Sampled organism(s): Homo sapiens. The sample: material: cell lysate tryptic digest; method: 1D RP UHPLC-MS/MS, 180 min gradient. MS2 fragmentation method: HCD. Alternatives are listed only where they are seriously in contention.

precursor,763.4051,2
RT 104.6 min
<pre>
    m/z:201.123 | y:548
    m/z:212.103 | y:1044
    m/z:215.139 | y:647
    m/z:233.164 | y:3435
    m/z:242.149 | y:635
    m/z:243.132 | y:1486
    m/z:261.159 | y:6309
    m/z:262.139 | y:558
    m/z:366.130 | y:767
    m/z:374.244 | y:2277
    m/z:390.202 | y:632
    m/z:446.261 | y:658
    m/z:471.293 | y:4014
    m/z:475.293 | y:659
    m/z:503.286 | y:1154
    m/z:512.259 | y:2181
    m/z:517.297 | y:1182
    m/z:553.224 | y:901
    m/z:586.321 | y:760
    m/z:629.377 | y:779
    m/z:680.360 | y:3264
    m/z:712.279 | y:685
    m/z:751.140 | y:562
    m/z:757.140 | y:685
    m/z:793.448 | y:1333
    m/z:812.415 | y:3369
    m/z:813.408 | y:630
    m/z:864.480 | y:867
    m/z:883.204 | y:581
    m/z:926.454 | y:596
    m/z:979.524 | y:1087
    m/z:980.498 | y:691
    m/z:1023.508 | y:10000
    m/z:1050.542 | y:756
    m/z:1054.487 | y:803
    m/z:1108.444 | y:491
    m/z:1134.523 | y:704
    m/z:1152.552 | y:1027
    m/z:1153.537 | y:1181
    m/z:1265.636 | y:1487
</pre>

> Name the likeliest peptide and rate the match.
LFLEPNPEDPLNK
Match probability: 99%

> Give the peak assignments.
471.293 y(4) | 586.321 y(5) +D | 812.415 y(7) +PE | 926.454 y(8) +N | 1023.508 y(9) +P | 512.259 y(9)^2 | 261.159 b(2) +LF | 374.244 b(3) +L | 503.286 b(4) +E | 1152.552 b(10) | 1265.636 b(11) +L | 233.164 a(2) | 475.293 a(4) | 212.103 int PN | 215.139 int LE-28 | 243.132 int LE | 390.202 int FLE | 553.224 int PNPED